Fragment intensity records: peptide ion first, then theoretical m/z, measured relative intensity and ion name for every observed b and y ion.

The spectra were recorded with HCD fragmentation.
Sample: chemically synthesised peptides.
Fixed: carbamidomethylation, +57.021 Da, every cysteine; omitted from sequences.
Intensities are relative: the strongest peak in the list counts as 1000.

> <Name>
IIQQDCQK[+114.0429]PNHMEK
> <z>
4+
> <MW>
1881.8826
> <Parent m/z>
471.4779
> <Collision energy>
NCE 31
Mass	relative abundance	annotation
147.1128	190	y_1
227.1754	190	b_2
272.6310	30	y_4²⁺
276.1554	120	y_2
355.2340	70	b_3
378.1789	420	y_6²⁺
407.1959	160	y_3
429.1974	50	y_9³⁺
483.2926	20	b_4
499.2478	310	y_7²⁺
510.2259	20	y_11³⁺
544.2548	160	y_4
563.2771	60	y_8²⁺
579.5996	40	b_13³⁺
590.6068	40	y_13³⁺
598.3195	30	b_5
643.2924	220	y_9²⁺
658.2977	110	y_5
700.8059	320	y_10²⁺
755.3505	1000	y_6
764.8352	180	y_11²⁺
828.8645	90	y_12²⁺
997.4884	80	y_7

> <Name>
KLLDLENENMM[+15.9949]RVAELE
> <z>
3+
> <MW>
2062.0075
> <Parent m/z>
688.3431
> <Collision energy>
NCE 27
Mass	relative abundance	annotation
148.0604	570	y_1
242.1863	20	b_2
261.1445	380	y_2
355.2704	50	b_3
390.1871	30	y_3
461.2242	20	y_4
470.2973	70	b_4
478.2584	30	b_8²⁺
535.2798	40	b_9²⁺
583.3813	50	b_5
600.8001	10	b_10²⁺
712.4240	60	b_6
716.3937	40	y_6
752.3683	70	b_12²⁺
801.9025	130	b_13²⁺
826.4669	50	b_7
837.4211	260	b_14²⁺
863.4291	60	y_7
901.9424	1000	b_15²⁺
955.5095	40	b_8
958.4844	280	b_16²⁺
994.4696	30	y_8
1069.5524	40	b_9
1108.5126	20	y_9

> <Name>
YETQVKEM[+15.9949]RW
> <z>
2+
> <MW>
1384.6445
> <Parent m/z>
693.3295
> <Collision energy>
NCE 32
Mass	relative abundance	annotation
293.1132	1000	b_2
394.1609	180	b_3
508.2337	262	y_3
522.2195	180	b_4
547.2766	656	y_8²⁺
611.7979	279	y_9²⁺
621.2878	197	b_5
637.2762	410	y_4
765.3712	754	y_5
864.4396	558	y_6
878.4254	98	b_7
992.4982	180	y_7
1093.5459	377	y_8

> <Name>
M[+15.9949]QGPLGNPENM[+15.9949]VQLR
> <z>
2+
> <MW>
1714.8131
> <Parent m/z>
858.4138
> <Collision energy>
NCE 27
Mass	relative abundance	annotation
175.1190	80	y_1
276.1013	220	b_2
288.2030	80	y_2
333.1227	170	b_3
416.2616	130	y_3
501.7555	40	y_8²⁺
515.3300	60	y_4
543.2595	120	b_5
558.7770	20	y_9²⁺
600.2810	50	b_6
662.3654	60	y_5
692.3561	190	y_12²⁺
714.3239	200	b_7
720.8668	440	y_13²⁺
776.4083	110	y_6
784.8961	40	y_14²⁺
905.4509	30	y_7
940.4193	20	b_9
1002.5037	1000	y_8
1116.5466	180	y_9
1173.5681	410	y_10
1286.6521	20	y_11
1300.5660	20	b_12
1383.7050	180	y_12
1440.7263	170	y_13
1541.7086	20	b_14

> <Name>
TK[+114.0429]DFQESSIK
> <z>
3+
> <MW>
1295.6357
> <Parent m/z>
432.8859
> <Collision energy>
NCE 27
Mass	relative abundance	annotation
147.1128	270	y_1
217.6341	20	y_4²⁺
230.1135	50	b_3²⁺
260.1969	130	y_2
303.6477	50	b_4²⁺
344.1928	170	b_2
346.1847	30	y_6²⁺
347.2289	200	y_3
367.6770	60	b_5²⁺
419.7189	20	y_7²⁺
434.2609	710	y_4
459.2198	360	b_3
477.2324	20	y_8²⁺
563.3035	1000	y_5
598.3013	30	y_9²⁺
606.2882	300	b_4
691.3621	190	y_6
734.3468	140	b_5
838.4305	40	y_7
863.3893	20	b_6
953.4575	70	y_8

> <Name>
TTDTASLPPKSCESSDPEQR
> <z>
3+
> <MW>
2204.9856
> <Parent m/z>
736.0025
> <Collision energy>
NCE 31
Mass	relative abundance	annotation
203.1026	90	b_2
303.1775	80	y_2
318.1296	60	b_3
419.1772	40	b_4
490.2144	30	b_5
529.2729	470	y_4
661.7857	30	y_11²⁺
710.3121	90	y_12²⁺
758.8384	1000	y_13²⁺
815.3805	50	y_14²⁺
818.3639	50	y_7
858.8965	120	y_15²⁺
894.4150	90	y_16²⁺
944.9389	60	y_17²⁺
1002.4524	80	y_18²⁺
1107.4371	20	y_9
1194.4691	60	y_10
1322.5641	30	y_11
1419.6169	50	y_12
1516.6697	40	y_13

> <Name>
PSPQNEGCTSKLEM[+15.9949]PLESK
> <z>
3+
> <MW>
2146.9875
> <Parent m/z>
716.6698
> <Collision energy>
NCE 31
Mass	relative abundance	annotation
147.1128	105	y_1
185.0921	843	b_2
234.1448	816	y_2
363.1874	184	y_3
410.2034	79	b_4
524.2463	53	b_5
545.7943	79	y_9²⁺
573.3243	553	y_5
589.3103	26	y_10²⁺
639.8341	53	y_11²⁺
650.3035	263	b_12²⁺
653.2889	53	b_6
720.3597	211	y_6
748.3602	237	y_13²⁺
788.3425	79	b_14²⁺
812.8815	132	y_14²⁺
849.4022	184	y_7
869.9030	605	y_15²⁺
893.4109	158	b_16²⁺
933.9323	211	y_16²⁺
962.4863	263	y_8
982.4586	1000	y_17²⁺
1025.9746	290	y_18²⁺
1090.5813	26	y_9
1177.6133	53	y_10

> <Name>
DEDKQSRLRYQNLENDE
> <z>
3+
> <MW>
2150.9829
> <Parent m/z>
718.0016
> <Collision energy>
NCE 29
Mass	relative abundance	annotation
148.0604	414	y_1
245.0768	310	b_2
263.0874	431	y_2
360.1038	86	b_3
377.1303	121	y_3
506.1729	17	y_4
564.7914	34	b_9²⁺
616.2573	17	b_5
646.3231	34	b_10²⁺
710.3524	103	b_11²⁺
725.3577	34	y_11²⁺
767.3738	362	b_12²⁺
768.8737	17	y_12²⁺
823.9159	448	b_13²⁺
832.9030	86	y_13²⁺
888.4372	1000	b_14²⁺
896.9504	138	y_14²⁺
945.4587	586	b_15²⁺
954.4639	172	y_15²⁺
1002.9721	569	b_16²⁺

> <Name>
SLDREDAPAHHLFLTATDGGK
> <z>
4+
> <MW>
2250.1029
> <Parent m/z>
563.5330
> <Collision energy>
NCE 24
Mass	relative abundance	annotation
147.1128	30	y_1
201.1234	70	b_2
239.1188	30	y_5²⁺
261.1557	170	y_3
274.6374	40	y_6²⁺
316.1503	50	b_3
325.1612	140	y_7²⁺
358.6641	50	b_6²⁺
376.1827	80	y_4
381.7032	60	y_8²⁺
394.1827	80	b_7²⁺
410.5268	30	b_11³⁺
442.7090	20	b_8²⁺
448.2215	50	b_12³⁺
477.2303	340	y_5
478.2276	60	b_9²⁺
488.9247	260	y_14³⁺
497.2443	220	b_13³⁺
511.7795	10	y_10²⁺
512.6037	170	y_15³⁺
534.9390	160	b_14³⁺
546.7571	30	b_10²⁺
548.2675	510	y_6
568.6215	210	b_15³⁺
580.3090	20	y_11²⁺
592.3005	50	b_16³⁺
601.2940	60	b_5
615.2865	230	b_11²⁺
645.9939	30	y_18³⁺
648.8384	100	y_12²⁺
649.3151	740	y_7
664.3254	60	b_18³⁺
671.8286	550	b_12²⁺
684.3362	560	y_19³⁺
702.3397	10	b_20³⁺
716.3210	330	b_6
722.0309	50	y_20³⁺
732.8834	410	y_14²⁺
745.3628	1000	b_13²⁺
762.3992	230	y_8
768.4019	20	y_15²⁺
787.3581	280	b_7
801.9048	400	b_14²⁺
852.4286	80	b_15²⁺
887.9472	40	b_16²⁺
909.4677	60	y_9
955.4479	20	b_9
1022.5517	20	y_10
1092.5068	30	b_10

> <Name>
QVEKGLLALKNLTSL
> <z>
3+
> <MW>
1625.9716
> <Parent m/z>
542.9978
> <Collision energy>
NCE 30
Mass	relative abundance	annotation
132.1019	850	y_1
219.1339	850	y_2
228.1343	210	b_2
320.1816	40	y_3
357.1768	40	b_3
420.2529	20	b_8²⁺
485.2718	30	b_4
543.3501	1000	y_10²⁺
654.4059	60	b_12²⁺
655.3774	100	b_6
675.4036	200	y_6
700.4296	70	y_13²⁺
704.9297	70	b_13²⁺
748.4457	60	b_14²⁺
768.4614	80	b_7
788.4876	180	y_7
839.4985	80	b_8
859.5247	160	y_8
952.5826	100	b_9

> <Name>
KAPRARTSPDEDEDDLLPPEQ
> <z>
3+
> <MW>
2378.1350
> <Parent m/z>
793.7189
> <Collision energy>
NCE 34
Mass	relative abundance	annotation
147.0764	110	y_1
276.1190	10	y_2
373.1718	240	y_3
470.2245	1000	y_4
540.7991	180	b_10²⁺
605.3204	40	b_11²⁺
662.8339	190	b_12²⁺
727.3552	20	b_13²⁺
784.8686	180	b_14²⁺
842.3821	770	b_15²⁺
898.9241	300	b_16²⁺
955.4661	380	b_17²⁺
1003.9926	10	b_18²⁺
1117.0402	10	b_20²⁺

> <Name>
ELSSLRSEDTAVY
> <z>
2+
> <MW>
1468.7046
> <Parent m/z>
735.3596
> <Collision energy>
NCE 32
Mass	relative abundance	annotation
182.0812	300	y_1
243.1339	140	b_2
281.1496	290	y_2
559.7698	140	b_10²⁺
595.2884	30	b_11²⁺
686.3832	40	b_6
902.4578	70	b_8
1017.4847	210	b_9
1118.5323	140	b_10
1189.5696	1000	b_11
1227.5852	130	y_11
1288.6379	150	b_12

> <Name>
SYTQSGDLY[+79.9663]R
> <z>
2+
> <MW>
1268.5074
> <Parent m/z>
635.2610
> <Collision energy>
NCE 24
Mass	relative abundance	annotation
175.1190	60	y_1
251.1026	440	b_2
352.1503	230	b_3
418.1486	50	y_2
459.6895	120	y_7²⁺
510.2133	840	y_8²⁺
531.2327	140	y_3
567.2409	110	b_5
591.7450	50	y_9²⁺
646.2596	110	y_4
703.2811	570	y_5
790.3131	1000	y_6
918.3717	180	y_7
1019.4194	560	y_8

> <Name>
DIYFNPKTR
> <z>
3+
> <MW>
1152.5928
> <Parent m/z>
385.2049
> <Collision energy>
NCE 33
Mass	relative abundance	annotation
175.1190	110	y_1
229.1183	40	b_2
251.1608	160	y_4²⁺
276.1666	110	y_2
308.1823	130	y_5²⁺
381.7165	110	y_6²⁺
404.2616	80	y_3
463.2481	110	y_7²⁺
501.3144	1000	y_4
615.3573	580	y_5
762.4257	190	y_6